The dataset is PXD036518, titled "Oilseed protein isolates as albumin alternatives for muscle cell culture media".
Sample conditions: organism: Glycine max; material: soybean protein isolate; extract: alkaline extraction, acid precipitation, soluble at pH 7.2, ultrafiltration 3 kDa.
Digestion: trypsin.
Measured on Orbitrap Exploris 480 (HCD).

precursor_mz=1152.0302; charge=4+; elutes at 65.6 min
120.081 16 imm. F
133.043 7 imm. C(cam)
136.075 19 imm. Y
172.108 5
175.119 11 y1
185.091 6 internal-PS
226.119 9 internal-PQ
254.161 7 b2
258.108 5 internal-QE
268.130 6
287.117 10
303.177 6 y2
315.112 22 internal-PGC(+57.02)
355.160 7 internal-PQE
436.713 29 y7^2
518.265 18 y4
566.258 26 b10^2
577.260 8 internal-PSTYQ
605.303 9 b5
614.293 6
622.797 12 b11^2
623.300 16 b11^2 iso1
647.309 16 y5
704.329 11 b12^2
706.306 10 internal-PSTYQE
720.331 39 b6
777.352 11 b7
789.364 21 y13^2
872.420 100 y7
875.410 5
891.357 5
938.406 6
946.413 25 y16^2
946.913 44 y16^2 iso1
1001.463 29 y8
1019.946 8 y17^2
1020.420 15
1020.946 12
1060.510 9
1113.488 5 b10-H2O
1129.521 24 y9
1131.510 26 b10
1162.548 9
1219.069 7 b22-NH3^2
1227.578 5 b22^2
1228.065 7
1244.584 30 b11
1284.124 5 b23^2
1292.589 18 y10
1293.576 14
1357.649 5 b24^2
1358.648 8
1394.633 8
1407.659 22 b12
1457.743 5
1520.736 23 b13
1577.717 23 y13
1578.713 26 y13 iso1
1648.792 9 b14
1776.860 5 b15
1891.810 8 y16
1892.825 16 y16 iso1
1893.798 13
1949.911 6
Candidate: RPSYTN(+0.98)GPQEIYIQQGN(+0.98)GIFGMIFPGC(+57.02)PSTYQEPQESQQR
Confidence in the match: 0.95
Modified residues: deamidation on N6, deamidation on N17 and carbamidomethylation on C27
Precursor error: -2.1 ppm
Bonds covered: 22 of 39
Protein: Glycinin G2 (GY2, P04405)
Protein's organism: Glycine max
Measured neutral mass: 4604.092 Da